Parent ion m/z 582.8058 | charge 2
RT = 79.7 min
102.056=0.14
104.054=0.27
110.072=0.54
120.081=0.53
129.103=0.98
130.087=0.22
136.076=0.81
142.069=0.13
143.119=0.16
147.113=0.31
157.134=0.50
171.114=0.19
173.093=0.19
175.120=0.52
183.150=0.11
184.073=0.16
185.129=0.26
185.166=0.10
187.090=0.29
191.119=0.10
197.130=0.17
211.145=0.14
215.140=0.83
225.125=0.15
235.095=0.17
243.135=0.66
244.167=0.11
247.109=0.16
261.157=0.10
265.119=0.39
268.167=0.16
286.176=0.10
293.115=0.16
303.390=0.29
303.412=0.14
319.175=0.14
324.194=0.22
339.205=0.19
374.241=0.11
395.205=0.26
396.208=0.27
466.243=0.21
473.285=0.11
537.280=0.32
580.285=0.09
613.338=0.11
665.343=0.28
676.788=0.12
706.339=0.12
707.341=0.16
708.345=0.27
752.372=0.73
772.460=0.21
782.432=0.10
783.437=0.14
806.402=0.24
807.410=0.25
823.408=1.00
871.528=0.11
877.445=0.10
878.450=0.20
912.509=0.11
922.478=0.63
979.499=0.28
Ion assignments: 102.056 [a1], 120.081 [Imm-F], 175.120 [y1], 215.140 [a2], 225.125 [b2-H2O], 243.135 [b2], 319.175 [y3], 324.194 [b3-H2O], 466.243 [y4], 537.280 [y5], 665.343 [y6], 752.372 [y7], 823.408 [y8], 922.478 [y9]
Assignment: ELVASQAFGSR
Est. probability: 99%
Modifications: none; Elemental formula: C50H81N15O17; Calculated mass: 1163.5935 Da; Species: Drosophila melanogaster; Residues whose order the peaks leave open: E1-L2, G9-S10

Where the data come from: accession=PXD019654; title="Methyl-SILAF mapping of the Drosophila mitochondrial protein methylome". Sample species: Drosophila melanogaster. Enzyme used for proteolysis: trypsin. Ion dissociation was performed by HCD.